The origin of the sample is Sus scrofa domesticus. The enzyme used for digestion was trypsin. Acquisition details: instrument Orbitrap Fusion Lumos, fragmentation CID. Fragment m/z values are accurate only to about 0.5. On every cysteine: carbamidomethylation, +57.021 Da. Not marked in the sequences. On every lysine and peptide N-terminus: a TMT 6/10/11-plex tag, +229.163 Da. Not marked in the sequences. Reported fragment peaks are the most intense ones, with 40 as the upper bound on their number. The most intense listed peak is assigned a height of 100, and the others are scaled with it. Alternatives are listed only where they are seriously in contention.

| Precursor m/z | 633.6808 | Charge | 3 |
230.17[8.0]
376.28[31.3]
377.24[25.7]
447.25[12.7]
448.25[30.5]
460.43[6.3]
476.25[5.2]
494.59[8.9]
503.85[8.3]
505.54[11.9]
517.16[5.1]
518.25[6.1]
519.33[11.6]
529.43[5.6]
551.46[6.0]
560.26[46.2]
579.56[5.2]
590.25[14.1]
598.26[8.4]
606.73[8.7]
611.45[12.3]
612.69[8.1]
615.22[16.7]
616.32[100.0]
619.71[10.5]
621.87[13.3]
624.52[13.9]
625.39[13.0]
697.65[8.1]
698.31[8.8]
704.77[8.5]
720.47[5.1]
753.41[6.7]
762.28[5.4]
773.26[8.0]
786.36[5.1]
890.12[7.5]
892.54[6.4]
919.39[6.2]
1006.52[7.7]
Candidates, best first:
- ALSEFAALM[Oxidation]NTEK (90%)
Modifications: oxidation on M9; Mass error: -1.0 ppm; Intensity explained: 14%; Bond coverage: 6 of 12; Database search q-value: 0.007; Measured neutral mass: 1898.021 Da; Order taken from the database: A1-A7
Peak labels: 376.28 y1+; 460.43 b7++; 505.54 y2+; 517.16 b8++; 606.73 y3+; 698.31 b11++; 720.47 y4+